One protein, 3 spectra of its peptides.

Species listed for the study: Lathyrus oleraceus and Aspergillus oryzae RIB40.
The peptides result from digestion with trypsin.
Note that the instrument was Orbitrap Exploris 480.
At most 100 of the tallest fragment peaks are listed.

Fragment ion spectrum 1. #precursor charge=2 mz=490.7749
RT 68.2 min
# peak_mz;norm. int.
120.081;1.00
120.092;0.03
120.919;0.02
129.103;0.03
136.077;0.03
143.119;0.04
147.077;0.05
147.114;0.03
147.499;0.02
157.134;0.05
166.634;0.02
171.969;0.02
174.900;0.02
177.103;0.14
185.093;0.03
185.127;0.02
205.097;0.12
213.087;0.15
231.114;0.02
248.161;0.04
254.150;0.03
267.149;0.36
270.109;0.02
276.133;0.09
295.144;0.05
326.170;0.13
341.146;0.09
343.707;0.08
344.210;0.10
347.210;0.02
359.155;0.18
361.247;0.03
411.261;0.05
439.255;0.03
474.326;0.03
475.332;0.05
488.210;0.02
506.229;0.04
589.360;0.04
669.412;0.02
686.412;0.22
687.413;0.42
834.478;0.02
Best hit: FFPDLLTK (confident, 99%)
Fragment matches: imm(F) 120.081, y1-H2O 129.103, y1 147.114, PD-CO internal 185.093, PD internal 213.087, y2 248.161, a2 267.149, b2 295.144, PDL internal 326.170, y6^2 343.707, y3 361.247, PDLL internal 439.255, y4 474.326, y5 589.360, y6 686.412

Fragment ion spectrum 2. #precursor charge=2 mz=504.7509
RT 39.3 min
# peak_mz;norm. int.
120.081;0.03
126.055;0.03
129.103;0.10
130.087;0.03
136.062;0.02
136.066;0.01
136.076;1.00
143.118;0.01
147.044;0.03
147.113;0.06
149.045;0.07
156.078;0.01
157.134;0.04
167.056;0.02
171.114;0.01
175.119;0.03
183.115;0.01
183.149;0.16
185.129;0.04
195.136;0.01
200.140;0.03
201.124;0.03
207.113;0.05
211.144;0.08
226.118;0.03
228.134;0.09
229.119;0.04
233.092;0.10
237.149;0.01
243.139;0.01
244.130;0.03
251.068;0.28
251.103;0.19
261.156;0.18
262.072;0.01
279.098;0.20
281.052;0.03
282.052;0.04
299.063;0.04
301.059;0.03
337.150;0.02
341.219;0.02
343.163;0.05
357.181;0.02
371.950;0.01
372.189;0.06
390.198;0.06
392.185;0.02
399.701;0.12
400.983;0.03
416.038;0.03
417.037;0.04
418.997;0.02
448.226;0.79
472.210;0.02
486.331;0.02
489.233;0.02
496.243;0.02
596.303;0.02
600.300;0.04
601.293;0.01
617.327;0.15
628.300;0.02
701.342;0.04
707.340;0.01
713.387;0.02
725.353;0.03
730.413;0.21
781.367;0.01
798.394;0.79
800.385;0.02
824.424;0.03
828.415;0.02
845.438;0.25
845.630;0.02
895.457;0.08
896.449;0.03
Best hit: YDLNLENK (confident, 99%)
Fragment matches: y1-H2O 129.103, y1-NH3 130.087, imm(Y) 136.076, y1 147.113, LN-CO internal 200.140, DL-CO internal 201.124, LN internal 228.134, DL internal 229.119, y4-H2O^2 243.139, y2-NH3 244.130, a2 251.103, y2 261.156, b2 279.098, LNL internal 341.219, DLN internal 343.163, NLE internal 357.181, y3-H2O 372.189, y3 390.198, b3 392.185, precursor-NH3^2 496.243, y5-NH3 600.300, b5-H2O 601.293, y5 617.327, y6-NH3 713.387, y6 730.413, y7-NH3 828.415, y7 845.438

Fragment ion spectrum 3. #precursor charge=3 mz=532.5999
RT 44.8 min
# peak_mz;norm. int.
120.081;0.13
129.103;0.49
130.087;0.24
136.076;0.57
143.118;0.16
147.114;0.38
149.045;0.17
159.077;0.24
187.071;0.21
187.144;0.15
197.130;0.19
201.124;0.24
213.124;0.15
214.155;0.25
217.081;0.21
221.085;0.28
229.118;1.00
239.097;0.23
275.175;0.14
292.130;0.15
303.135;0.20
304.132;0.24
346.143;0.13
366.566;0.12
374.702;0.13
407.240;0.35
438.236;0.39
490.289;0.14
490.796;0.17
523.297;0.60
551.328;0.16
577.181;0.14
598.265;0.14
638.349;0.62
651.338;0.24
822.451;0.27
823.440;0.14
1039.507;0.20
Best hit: ADLTGVTDGQSLYQK (confident, 99%)
Fragment matches: y1-H2O 129.103, y1-NH3 130.087, imm(Y) 136.076, y1 147.114, a2 159.077, b2 187.071, y2 275.175, y6-H2O^2 374.702, y3 438.236, y4 551.328, y5 638.349, y7 823.440, y9 1039.507

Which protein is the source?
DNA, SC111 (AO090701000579, Q2U842, Aspergillus oryzae).

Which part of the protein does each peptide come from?
FFPDLLTK (148-155), ADLTGVTDGQSLYQK (300-314), YDLNLENK (480-487).

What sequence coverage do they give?
31 of its 752 residues (4%).